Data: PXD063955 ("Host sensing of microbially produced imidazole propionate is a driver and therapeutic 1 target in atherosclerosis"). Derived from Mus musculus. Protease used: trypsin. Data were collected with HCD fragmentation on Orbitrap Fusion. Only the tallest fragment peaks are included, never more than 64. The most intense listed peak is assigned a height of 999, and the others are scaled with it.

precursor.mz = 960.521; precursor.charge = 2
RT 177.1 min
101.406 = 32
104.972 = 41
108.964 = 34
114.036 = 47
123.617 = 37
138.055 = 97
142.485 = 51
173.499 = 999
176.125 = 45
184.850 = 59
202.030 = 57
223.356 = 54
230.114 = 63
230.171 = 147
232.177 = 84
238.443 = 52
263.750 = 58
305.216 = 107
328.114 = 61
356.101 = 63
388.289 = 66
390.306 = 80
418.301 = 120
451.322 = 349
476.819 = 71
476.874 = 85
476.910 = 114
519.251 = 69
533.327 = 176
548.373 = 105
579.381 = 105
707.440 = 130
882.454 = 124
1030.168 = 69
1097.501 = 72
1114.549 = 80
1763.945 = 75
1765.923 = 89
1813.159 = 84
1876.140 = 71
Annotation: y1 451.322, y2 579.381, y3 707.440, b1 418.301, b2 533.327, b5 882.454, b7 1114.549, a1 390.306, tag ion 305.216
Best candidate: (+304.21)-LDFSDTMVQQK(+304.21)
Confidence in the match: very strong
PTMs: a TMTpro tag on the N-terminus and a TMTpro tag on K11 | Formula: C72[13C]14H140N16[15N]4O26S | Monoisotopic mass: 1919.0319 Da | Explained intensity: 29% | From protein: Serine/threonine-protein kinase N2 (Pkn2, Q8BWW9) | Residues: 34-44 | Protein's organism: Mus musculus